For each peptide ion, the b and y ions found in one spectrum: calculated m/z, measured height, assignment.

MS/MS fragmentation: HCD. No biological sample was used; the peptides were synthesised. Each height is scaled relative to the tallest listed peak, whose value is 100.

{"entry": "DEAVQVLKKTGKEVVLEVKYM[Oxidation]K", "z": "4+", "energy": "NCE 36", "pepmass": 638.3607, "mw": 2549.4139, "ions": [[147.113,14.0,"y1"],[245.077,100.0,"b2"],[293.157,2.0,"y4++"],[294.148,9.0,"y2"],[316.114,53.0,"b3"],[342.691,10.0,"y5++"],[415.182,8.0,"b4"],[457.212,19.0,"y3"],[463.754,6.0,"y7++"],[513.289,3.0,"y8++"],[543.241,2.0,"b5"],[562.823,2.0,"y9++"],[585.307,14.0,"y4"],[599.350,2.0,"y15+++"],[637.045,3.0,"y16+++"],[642.309,2.0,"b6"],[670.067,4.0,"y17+++"],[684.375,12.0,"y5"],[712.754,7.0,"y18+++"],[719.902,2.0,"y12++"],[745.776,8.0,"y19+++"],[763.433,3.0,"b14++"],[769.455,15.0,"y20+++"],[812.967,3.0,"b15++"],[813.417,14.0,"y6"],[834.474,5.0,"y14++"],[869.509,1.0,"b16++"],[898.521,4.0,"y15++"],[926.502,12.0,"y7"],[934.030,1.0,"b17++"],[955.063,4.0,"y16++"],[1004.597,2.0,"y17++"],[1025.570,5.0,"y8"],[1068.627,1.0,"y18++"],[1124.638,2.0,"y9"]]}

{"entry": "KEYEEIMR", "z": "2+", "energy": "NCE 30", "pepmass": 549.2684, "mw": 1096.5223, "ions": [[175.119,22.0,"y1"],[258.145,13.0,"b2"],[419.243,6.0,"y3"],[421.208,4.0,"b3"],[548.286,14.0,"y4"],[677.329,25.0,"y5"],[840.392,100.0,"y6"],[923.418,3.0,"b7"],[969.435,75.0,"y7"]]}

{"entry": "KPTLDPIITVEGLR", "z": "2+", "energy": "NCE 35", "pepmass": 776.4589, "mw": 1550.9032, "ions": [[175.119,10.0,"y1"],[226.155,24.0,"b2"],[327.203,3.0,"b3"],[345.224,12.0,"y3"],[440.287,4.0,"b4"],[474.267,2.0,"y4"],[499.306,3.0,"y9++"],[555.314,21.0,"b5"],[573.336,3.0,"y5"],[674.383,9.0,"y6"],[712.411,5.0,"y13++"],[765.451,2.0,"b7"],[787.467,10.0,"y7"],[900.551,4.0,"y8"],[979.582,2.0,"b9"],[997.604,100.0,"y9"],[1112.631,21.0,"y10"],[1225.715,9.0,"y11"],[1326.763,10.0,"y12"],[1423.816,7.0,"y13"]]}

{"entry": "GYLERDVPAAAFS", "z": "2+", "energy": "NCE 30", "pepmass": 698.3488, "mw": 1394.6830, "ions": [[106.050,2.0,"y1"],[221.092,2.0,"b2"],[253.118,58.0,"y2"],[324.155,2.0,"y3"],[334.176,1.0,"b3"],[395.193,2.0,"y4"],[465.738,11.0,"b8++"],[501.256,23.0,"b9++"],[536.775,53.0,"b10++"],[563.282,16.0,"y6"],[572.293,23.0,"b11++"],[619.320,2.0,"b5"],[645.828,1.0,"b12++"],[734.347,18.0,"b6"],[833.415,41.0,"b7"],[930.468,2.0,"b8"],[933.479,1.0,"y9"],[1001.505,22.0,"b9"],[1062.521,2.0,"y10"],[1072.542,40.0,"b10"],[1143.579,100.0,"b11"],[1175.605,1.0,"y11"]]}

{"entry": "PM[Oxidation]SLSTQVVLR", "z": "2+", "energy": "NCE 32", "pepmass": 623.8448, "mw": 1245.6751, "ions": [[175.119,12.0,"y1"],[245.095,43.0,"b2"],[288.203,6.0,"y2"],[332.127,16.0,"b3"],[387.271,9.0,"y3"],[445.212,5.0,"b4"],[486.340,8.0,"y4"],[532.244,1.0,"b5"],[575.318,2.0,"y10++"],[614.398,9.0,"y5"],[715.446,20.0,"y6"],[761.350,2.0,"b7"],[802.478,64.0,"y7"],[860.418,2.0,"b8"],[915.562,24.0,"y8"],[1002.594,100.0,"y9"],[1149.630,12.0,"y10"]]}

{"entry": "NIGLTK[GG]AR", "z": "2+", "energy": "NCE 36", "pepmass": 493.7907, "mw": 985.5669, "ions": [[175.119,7.0,"y1"],[228.134,14.0,"b2"],[246.156,4.0,"y2"],[285.156,5.0,"b3"],[371.216,1.0,"b6++"],[488.294,6.0,"y3"],[589.342,21.0,"y4"],[702.426,11.0,"y5"],[741.425,3.0,"b6"],[759.447,100.0,"y6"],[872.531,1.0,"y7"]]}